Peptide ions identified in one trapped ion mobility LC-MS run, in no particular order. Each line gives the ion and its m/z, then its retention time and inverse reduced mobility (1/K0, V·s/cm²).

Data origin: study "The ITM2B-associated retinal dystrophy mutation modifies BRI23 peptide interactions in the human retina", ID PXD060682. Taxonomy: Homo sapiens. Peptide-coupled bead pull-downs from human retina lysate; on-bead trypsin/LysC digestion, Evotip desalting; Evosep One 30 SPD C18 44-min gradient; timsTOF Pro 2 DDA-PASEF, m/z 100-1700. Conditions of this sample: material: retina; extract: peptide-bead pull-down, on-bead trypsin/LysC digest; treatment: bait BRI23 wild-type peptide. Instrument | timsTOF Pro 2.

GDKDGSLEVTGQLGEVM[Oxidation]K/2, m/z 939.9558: 28.2 min, 1/K0 1.141
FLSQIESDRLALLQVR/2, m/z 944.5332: 36.1 min, 1/K0 1.230
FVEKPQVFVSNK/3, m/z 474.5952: 18.1 min, 1/K0 0.848
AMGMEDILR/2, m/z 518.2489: 29.8 min, 1/K0 0.851
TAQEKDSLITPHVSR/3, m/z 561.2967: 12.9 min, 1/K0 0.845
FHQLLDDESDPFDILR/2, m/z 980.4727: 39.1 min, 1/K0 1.176
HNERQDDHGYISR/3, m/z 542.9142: 5.8 min, 1/K0 0.839
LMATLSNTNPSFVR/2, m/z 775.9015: 28.0 min, 1/K0 1.071
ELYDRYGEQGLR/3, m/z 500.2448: 16.8 min, 1/K0 0.800
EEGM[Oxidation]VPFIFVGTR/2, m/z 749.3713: 37.6 min, 1/K0 0.998
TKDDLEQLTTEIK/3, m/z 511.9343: 27.1 min, 1/K0 0.812
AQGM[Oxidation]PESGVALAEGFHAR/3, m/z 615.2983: 29.0 min, 1/K0 0.933
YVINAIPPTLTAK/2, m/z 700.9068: 32.2 min, 1/K0 1.001
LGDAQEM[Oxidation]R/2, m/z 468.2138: 8.4 min, 1/K0 0.786
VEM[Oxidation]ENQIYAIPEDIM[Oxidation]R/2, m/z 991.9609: 38.8 min, 1/K0 1.168
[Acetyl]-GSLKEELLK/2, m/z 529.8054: 25.8 min, 1/K0 0.870
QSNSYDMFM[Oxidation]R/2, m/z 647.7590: 20.2 min, 1/K0 0.927
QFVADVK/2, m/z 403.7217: 13.3 min, 1/K0 0.759
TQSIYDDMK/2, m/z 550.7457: 15.8 min, 1/K0 0.882
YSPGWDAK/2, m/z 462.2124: 13.4 min, 1/K0 0.804
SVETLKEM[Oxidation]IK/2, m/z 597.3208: 22.8 min, 1/K0 0.930
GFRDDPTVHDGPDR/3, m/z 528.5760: 9.3 min, 1/K0 0.828
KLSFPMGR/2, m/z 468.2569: 20.0 min, 1/K0 0.833
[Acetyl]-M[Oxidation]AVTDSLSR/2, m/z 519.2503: 17.3 min, 1/K0 0.848
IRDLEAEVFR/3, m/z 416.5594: 24.8 min, 1/K0 0.750
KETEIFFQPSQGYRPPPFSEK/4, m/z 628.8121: 30.4 min, 1/K0 0.915
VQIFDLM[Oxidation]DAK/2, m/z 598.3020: 36.9 min, 1/K0 0.938
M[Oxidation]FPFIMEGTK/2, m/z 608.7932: 35.9 min, 1/K0 0.904
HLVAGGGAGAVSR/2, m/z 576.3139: 8.0 min, 1/K0 0.879
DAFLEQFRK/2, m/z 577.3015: 25.7 min, 1/K0 0.888
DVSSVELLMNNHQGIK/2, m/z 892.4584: 31.4 min, 1/K0 1.177
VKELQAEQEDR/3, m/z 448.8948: 7.2 min, 1/K0 0.757
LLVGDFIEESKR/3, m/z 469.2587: 31.6 min, 1/K0 0.756
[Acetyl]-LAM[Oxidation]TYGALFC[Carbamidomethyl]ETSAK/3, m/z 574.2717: 26.9 min, 1/K0 0.794
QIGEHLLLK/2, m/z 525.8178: 20.1 min, 1/K0 0.878
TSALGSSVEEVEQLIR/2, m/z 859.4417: 41.6 min, 1/K0 1.108
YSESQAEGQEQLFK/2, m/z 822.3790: 20.1 min, 1/K0 1.047
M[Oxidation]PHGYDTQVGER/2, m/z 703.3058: 8.5 min, 1/K0 0.955
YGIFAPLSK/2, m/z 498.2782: 31.9 min, 1/K0 0.844
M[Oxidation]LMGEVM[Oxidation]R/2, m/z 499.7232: 23.7 min, 1/K0 0.823
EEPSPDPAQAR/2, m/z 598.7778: 8.6 min, 1/K0 0.864
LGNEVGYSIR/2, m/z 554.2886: 17.8 min, 1/K0 0.873
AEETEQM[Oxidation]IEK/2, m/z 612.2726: 11.2 min, 1/K0 0.909
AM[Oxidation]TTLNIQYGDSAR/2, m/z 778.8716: 20.2 min, 1/K0 1.031
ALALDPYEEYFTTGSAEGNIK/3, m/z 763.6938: 37.6 min, 1/K0 1.034
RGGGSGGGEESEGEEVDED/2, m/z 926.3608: 7.3 min, 1/K0 1.047
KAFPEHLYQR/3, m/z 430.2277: 12.3 min, 1/K0 0.783
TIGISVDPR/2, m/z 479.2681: 20.0 min, 1/K0 0.841
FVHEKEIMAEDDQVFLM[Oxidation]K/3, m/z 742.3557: 30.4 min, 1/K0 0.990
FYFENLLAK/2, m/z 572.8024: 38.5 min, 1/K0 0.943
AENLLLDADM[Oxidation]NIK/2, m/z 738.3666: 31.0 min, 1/K0 1.043
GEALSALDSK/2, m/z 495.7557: 15.4 min, 1/K0 0.839
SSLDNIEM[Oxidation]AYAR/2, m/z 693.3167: 28.0 min, 1/K0 0.995
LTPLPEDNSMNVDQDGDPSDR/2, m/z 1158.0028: 23.3 min, 1/K0 1.226
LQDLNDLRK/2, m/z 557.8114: 14.1 min, 1/K0 0.890
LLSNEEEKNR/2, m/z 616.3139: 6.4 min, 1/K0 0.937
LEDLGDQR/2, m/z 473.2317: 10.2 min, 1/K0 0.804
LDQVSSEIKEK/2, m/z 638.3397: 10.6 min, 1/K0 0.979
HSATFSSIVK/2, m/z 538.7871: 15.0 min, 1/K0 0.866
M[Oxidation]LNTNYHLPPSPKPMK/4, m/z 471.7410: 18.6 min, 1/K0 0.812
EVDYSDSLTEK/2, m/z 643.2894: 15.4 min, 1/K0 0.939
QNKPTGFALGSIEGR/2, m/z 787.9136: 23.9 min, 1/K0 1.043
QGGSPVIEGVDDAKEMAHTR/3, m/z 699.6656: 24.9 min, 1/K0 0.939
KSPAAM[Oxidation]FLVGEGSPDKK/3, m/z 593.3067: 18.0 min, 1/K0 0.897
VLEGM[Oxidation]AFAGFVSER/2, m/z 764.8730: 33.0 min, 1/K0 1.032
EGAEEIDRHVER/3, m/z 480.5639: 8.5 min, 1/K0 0.759
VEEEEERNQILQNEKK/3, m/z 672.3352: 11.0 min, 1/K0 0.921
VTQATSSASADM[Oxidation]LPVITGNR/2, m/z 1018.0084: 31.8 min, 1/K0 1.173
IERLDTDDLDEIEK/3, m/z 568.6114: 25.2 min, 1/K0 0.817